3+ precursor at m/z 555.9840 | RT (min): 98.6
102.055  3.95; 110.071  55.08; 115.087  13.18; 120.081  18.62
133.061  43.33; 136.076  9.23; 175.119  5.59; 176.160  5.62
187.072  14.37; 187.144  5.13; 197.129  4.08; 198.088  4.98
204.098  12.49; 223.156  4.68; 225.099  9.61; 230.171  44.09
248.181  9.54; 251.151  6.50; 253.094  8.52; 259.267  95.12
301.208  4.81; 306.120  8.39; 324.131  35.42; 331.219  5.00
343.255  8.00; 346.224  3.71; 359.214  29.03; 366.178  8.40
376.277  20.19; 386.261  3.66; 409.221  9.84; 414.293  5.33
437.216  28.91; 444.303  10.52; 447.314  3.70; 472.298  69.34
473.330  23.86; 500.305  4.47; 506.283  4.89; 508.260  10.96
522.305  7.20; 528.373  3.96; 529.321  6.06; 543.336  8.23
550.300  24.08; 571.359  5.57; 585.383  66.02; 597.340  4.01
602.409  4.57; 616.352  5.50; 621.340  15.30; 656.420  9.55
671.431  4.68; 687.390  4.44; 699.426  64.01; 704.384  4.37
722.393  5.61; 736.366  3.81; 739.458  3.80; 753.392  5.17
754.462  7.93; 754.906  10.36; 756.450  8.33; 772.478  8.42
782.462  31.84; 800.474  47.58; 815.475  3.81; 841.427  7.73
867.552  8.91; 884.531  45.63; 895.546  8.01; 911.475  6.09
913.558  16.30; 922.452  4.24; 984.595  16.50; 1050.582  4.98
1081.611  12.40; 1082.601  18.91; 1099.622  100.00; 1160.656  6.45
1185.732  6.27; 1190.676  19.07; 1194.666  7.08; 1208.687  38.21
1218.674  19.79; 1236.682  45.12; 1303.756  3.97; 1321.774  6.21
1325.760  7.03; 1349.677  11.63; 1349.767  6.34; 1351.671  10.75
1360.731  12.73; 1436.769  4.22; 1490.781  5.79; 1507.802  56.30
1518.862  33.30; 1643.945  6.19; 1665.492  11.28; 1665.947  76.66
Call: (+229.16)-ELLNTLADHLLAN (almost certain)
Modified residues: a TMT 6/10/11-plex tag on the N-terminus | Molecular formula: C71[13C]4H125N18[15N]O23 | Theoretical neutral mass: 1664.9300 Da | Precursor error: +0.1 ppm | Intensity explained: 58% | Backbone bonds with an ion: 12 of 12 | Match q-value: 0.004 | Taxon: Bacillus subtilis | Neutral mass: 1664.930 Da | Specificity: one end was not made by the enzyme
Peak annotations: 133.061 (y1), 204.098 (y2), 753.392 (y7), 359.214 (b1), 472.298 (b2), 585.383 (b3), 699.426 (b4), 800.474 (b5), 913.558 (b6), 984.595 (b7), 1099.622 (b8), 1236.682 (b9), 1349.767 (b10), 187.072 (y2-NH3), 736.366 (y7-NH3), 782.462 (b5-H2O), 895.546 (b6-H2O), 1081.611 (b8-H2O), 1082.601 (b8-NH3), 1218.674 (b9-H2O), 331.219 (a1), 444.303 (a2), 671.431 (a4), 772.478 (a5), 1208.687 (a9), 1321.774 (a10), 1665.947 (p), 223.156 (internal HL-CO), 225.099 (internal DH-CO), 251.151 (internal HL), 253.094 (internal DH), 324.131 (internal ADH), 366.178 (internal DHL), 437.216 (internal LADH), 102.055 (Imm-E), 110.071 (Imm-H), 230.171 (intact tag)

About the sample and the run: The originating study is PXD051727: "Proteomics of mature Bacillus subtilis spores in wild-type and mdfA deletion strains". This one is from Bacillus subtilis PY79. Peptides were generated by digestion with trypsin. Measured on Orbitrap Fusion.